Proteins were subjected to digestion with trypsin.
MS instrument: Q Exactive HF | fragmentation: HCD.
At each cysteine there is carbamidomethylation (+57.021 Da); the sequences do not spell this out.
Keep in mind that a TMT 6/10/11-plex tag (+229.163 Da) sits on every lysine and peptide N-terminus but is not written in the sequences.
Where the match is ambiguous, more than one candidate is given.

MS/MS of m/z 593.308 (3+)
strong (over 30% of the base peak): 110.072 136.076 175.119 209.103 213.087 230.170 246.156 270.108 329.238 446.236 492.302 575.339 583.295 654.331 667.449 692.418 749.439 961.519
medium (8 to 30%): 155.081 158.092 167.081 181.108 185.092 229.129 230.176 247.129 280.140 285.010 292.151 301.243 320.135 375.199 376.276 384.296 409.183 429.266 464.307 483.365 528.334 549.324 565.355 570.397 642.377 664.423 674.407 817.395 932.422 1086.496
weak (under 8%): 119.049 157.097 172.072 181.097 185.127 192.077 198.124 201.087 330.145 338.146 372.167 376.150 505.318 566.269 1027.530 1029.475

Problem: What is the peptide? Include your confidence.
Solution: {"VYTVGPDYAHAEAR": 0.99}

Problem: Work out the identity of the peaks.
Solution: 110.07 = Imm-H | 136.08 = Imm-Y | 155.08 = GP internal | 157.10 = VG internal | 158.09 = y(1)-NH3 | 175.12 = y(1) | 181.11 = AH-CO internal | 185.09 = PD-CO internal | 201.09 = AE internal | 209.10 = AH internal | 213.09 = PD internal | 229.13 = y(2)-NH3 | 230.17 = cleaved tag | 246.16 = y(2) | 270.11 = GPD internal | 280.14 = AHA internal | 292.15 = y(5)²⁺ | 301.24 = a(1) | 320.14 = HAE-H2O internal | 329.24 = b(1) | 338.15 = HAE internal | 372.17 = YAH internal | 375.20 = y(3) | 376.15 = PDY internal | 409.18 = AHAE internal | 446.24 = y(4) | 464.31 = a(2) | 492.30 = b(2) | 565.36 = a(3) | 566.27 = y(5)-NH3 | 575.34 = b(3)-H2O | 583.30 = y(5) | 654.33 = y(6) | 664.42 = a(4) | 674.41 = b(4)-H2O | 692.42 = b(4) | 749.44 = b(5) | 817.40 = y(7) | 932.42 = y(8) | 961.52 = b(7) | 1029.48 = y(9) | 1086.50 = y(10)

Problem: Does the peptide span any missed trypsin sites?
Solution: None were missed.

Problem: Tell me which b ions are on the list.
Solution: b1, b2, b4, b5 and b7.